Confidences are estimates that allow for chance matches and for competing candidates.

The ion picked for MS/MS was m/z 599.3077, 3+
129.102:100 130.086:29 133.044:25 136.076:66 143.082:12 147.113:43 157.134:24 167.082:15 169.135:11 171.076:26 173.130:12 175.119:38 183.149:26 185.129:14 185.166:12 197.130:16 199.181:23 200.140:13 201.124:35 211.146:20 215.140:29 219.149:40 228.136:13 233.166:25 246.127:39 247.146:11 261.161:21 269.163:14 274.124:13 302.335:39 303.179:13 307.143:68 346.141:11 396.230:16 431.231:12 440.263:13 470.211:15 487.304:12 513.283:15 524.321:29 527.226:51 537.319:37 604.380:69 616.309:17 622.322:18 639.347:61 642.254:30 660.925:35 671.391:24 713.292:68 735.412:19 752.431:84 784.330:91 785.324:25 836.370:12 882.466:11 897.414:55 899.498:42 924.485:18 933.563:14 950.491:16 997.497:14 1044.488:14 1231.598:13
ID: DIKPANIFLAADGYC(cam)K (0.99)
Mods: carbamidomethylation on C15 | Calculated mass: 1794.8975 Da | Mass error: +2.1 ppm | Residues the ladder does not order: D1-N6
Peak assignments:
y1-H2O 129.102
y1-NH3 130.086
imm C(cam) 133.044
imm Y 136.076
internal-AA 143.082
y1 147.113
internal-LA-CO 157.134
internal-LA 185.129
internal-NI-CO 200.140
a2 201.124
internal-NI 228.136
internal-IF-CO 233.166
internal-IF 261.161
y2 307.143
y3 470.211
y4 527.226
b6-NH3 622.322
b6 639.347
y5 642.254
y6 713.292
b7 752.431
y7 784.330
b8-NH3 882.466
y8 897.414
b8 899.498
y9 1044.488

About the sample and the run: Derived from Giardia duodenalis assemblage B. Sample details: strain: WBC6; material: trophozoites; genotype: wild type (untransfected); medium: modified TYI-S-33. Digestion enzyme: trypsin. Fragmentation: HCD; instrument: Q Exactive HF.